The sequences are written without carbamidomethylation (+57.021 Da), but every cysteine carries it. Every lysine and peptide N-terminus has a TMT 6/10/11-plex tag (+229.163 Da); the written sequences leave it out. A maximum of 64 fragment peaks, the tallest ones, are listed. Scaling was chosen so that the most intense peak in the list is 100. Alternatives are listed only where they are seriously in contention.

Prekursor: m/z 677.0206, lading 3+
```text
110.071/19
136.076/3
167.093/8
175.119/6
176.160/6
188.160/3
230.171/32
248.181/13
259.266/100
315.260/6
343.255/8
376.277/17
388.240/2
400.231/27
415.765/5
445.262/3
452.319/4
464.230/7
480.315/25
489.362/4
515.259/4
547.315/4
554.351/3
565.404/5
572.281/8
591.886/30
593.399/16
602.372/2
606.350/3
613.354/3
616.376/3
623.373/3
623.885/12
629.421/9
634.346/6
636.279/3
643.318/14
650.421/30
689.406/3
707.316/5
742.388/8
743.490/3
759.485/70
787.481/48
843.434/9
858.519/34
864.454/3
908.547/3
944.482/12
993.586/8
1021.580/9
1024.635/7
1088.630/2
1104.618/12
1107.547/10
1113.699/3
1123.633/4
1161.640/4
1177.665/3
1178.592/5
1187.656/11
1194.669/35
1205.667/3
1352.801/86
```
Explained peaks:
175.119 → y1+
464.230 → y4+
636.279 → y6+
707.316 → y7+
343.255 → b1+
480.315 → b2+
593.399 → b3+
650.421 → b4+
787.481 → b5+
858.519 → b6+
1021.580 → b7+
400.231 → y4-CH4SO+
515.259 → y5-CH4SO+
572.281 → y6-CH4SO+
643.318 → y7-CH4SO+
742.388 → y8-CH4SO+
843.434 → y9-CH4SO+
944.482 → y10-CH4SO+
1107.547 → y11-CH4SO+
1104.618 → b8-H2O+
1205.667 → b9-H2O+
315.260 → a1+
452.319 → a2+
565.404 → a3+
759.485 → a5+
993.586 → a7+
110.071 → H immonium
136.076 → Y immonium
230.171 → cleaved tag
Interpretation: LHIGHAYTTVAGDAM[Oxidation]AR
ID confidence: 0.99
Other possibilities: nothing close
Molecular formula: C85[13C]4H142N25[15N]O26S
Monoisotopic mass: 2028.0414 Da
Explained intensity: 52%
Bond coverage: 11 of 16
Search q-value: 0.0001
Protein match: Methionine--tRNA ligase (metG, P37465)
Protein's organism: Bacillus subtilis
Measured neutral mass: 2028.040 Da
Residues the ladder does not order: T8-V10, G12-D13, A14-A16

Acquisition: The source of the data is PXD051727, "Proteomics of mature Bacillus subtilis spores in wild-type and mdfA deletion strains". Origin (species): Bacillus subtilis PY79. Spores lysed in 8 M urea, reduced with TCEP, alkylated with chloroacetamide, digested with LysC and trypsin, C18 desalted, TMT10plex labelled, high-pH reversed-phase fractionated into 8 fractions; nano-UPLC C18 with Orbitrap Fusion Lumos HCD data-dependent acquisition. Conditions of this sample: strain: PY79; material: mature spores; extract: high pH reversed-phase peptide fraction; fraction: 5. Protein digestion was performed with trypsin.